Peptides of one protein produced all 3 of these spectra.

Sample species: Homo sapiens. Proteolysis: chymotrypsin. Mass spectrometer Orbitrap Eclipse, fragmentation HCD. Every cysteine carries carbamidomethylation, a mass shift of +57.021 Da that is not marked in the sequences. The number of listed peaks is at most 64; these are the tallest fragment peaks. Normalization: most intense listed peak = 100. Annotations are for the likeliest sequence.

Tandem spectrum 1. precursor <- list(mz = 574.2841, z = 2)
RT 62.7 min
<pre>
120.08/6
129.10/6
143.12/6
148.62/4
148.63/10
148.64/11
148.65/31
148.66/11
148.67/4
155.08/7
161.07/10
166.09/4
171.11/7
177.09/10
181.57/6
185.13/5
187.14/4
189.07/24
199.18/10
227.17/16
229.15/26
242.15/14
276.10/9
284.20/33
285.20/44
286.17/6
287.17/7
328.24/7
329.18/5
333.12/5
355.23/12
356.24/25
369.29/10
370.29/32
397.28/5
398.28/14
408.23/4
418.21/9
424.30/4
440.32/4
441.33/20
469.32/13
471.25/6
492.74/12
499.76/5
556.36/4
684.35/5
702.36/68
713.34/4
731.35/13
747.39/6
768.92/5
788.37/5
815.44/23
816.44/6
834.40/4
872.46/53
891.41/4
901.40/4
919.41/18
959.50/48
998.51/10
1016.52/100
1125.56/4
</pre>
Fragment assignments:
229.15 → y2
286.17 → y3
702.36 → y6
815.44 → y7
408.23 → y7++
872.46 → y8
959.50 → y9
1016.52 → y10
189.07 → b2
276.10 → b3
333.12 → b4
731.35 → b7
919.41 → b9
684.35 → y6-H2O
471.25 → y9-H2O++
998.51 → y10-H2O
499.76 → y10-H2O++
713.34 → b7-H2O
901.40 → b9-H2O
161.07 → a2
143.12 → internal GI-CO
155.08 → internal GP
171.11 → internal GI
Top candidate: MGSGIERMGPL, probability 0.99

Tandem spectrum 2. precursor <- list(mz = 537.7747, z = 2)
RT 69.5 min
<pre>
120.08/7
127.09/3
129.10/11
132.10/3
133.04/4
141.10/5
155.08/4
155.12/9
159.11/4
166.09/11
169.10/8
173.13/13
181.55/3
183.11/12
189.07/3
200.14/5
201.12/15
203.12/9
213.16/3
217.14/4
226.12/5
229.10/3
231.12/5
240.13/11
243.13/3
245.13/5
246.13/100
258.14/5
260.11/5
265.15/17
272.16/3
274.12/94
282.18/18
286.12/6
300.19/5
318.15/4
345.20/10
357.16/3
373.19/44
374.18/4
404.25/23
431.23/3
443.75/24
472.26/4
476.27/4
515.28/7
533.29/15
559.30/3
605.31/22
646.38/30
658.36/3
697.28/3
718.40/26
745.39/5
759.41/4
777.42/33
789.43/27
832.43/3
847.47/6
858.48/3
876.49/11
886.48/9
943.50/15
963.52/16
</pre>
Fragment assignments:
132.10 → y1
476.27 → y4
605.31 → y5
718.40 → y6
789.43 → y7
886.48 → y8
443.75 → y8++
943.50 → y9
472.26 → y9++
189.07 → b2
286.12 → b3
357.16 → b4
Top candidate: MGPAIERMGL, probability 0.99

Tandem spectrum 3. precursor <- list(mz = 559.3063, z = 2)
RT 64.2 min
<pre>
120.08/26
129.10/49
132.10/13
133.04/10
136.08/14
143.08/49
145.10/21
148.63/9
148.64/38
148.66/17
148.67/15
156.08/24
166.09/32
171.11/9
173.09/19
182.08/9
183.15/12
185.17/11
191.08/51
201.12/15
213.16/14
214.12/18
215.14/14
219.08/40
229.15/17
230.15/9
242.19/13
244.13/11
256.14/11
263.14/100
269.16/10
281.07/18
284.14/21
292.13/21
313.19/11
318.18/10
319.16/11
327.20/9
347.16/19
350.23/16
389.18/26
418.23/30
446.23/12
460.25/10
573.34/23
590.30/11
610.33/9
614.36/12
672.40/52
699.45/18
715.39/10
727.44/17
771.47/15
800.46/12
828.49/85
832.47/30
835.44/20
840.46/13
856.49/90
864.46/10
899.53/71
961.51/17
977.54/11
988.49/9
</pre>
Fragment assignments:
132.10 → y1
573.34 → y5
672.40 → y6
771.47 → y7
828.49 → y8
899.53 → y9
219.08 → b2
191.08 → a2
327.20 → internal AGVV
Top candidate: SMAGVVVRADI, probability 0.99

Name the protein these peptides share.
Heterogeneous nuclear ribonucleoprotein M (HNRNPM, P52272).

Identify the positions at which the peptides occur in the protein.
SMAGVVVRADI (225-235), MGSGIERMGPL (450-460), MGPAIERMGL (518-527).

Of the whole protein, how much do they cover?
Sequence coverage is 4% (32 of 730 residues).